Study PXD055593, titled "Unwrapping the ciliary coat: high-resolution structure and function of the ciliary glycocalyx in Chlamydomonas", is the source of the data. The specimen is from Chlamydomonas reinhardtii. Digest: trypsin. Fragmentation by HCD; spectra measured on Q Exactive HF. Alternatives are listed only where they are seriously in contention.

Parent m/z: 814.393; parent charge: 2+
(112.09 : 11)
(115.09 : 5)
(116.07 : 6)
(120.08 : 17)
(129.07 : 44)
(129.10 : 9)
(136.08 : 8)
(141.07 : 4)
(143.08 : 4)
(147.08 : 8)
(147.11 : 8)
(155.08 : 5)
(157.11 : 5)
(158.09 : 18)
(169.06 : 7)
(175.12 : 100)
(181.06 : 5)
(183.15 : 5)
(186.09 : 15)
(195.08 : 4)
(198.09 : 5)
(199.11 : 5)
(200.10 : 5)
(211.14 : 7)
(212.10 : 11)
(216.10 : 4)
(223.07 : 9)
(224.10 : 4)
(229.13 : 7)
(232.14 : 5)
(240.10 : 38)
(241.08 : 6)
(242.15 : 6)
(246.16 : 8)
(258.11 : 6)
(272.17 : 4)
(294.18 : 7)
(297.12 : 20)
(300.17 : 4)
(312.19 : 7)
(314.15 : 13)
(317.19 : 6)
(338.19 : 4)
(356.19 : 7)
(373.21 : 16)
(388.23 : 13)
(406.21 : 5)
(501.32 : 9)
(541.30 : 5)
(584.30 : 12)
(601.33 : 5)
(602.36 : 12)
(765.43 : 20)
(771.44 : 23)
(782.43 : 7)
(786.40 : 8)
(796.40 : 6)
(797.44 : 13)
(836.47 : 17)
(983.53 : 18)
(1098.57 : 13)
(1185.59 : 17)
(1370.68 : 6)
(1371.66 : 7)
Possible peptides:
1. EQGQSDFAYTIAAAR, probability 99%
Modified residues: none
Share of listed intensity explained: 61%
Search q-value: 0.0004
Species: Chlamydomonas reinhardtii
What each peak is:
m/z 112.09: immonium R-NH3
m/z 115.09: int AA-CO
m/z 120.08: immonium F
m/z 136.08: immonium Y
m/z 143.08: int AA
m/z 157.11: y1-H2O+
m/z 158.09: y1-NH3+
m/z 175.12: y1+
m/z 186.09: int QG
m/z 198.09: int QS-H2O
m/z 216.10: int QS
m/z 229.13: y2-NH3+
m/z 240.10: b2-H2O+
m/z 241.08: b2-NH3+
m/z 246.16: y2+
m/z 258.11: b2+
m/z 297.12: b3-H2O+
m/z 300.17: y3-NH3+
m/z 314.15: int QGQ
m/z 317.19: y3+
m/z 388.23: y4+
m/z 501.32: y5+
m/z 584.30: y11-H2O++
m/z 602.36: y6+
m/z 765.43: y7+
m/z 836.47: y8+
m/z 983.53: y9+
m/z 1098.57: y10+
m/z 1185.59: y11+
m/z 1370.68: y13+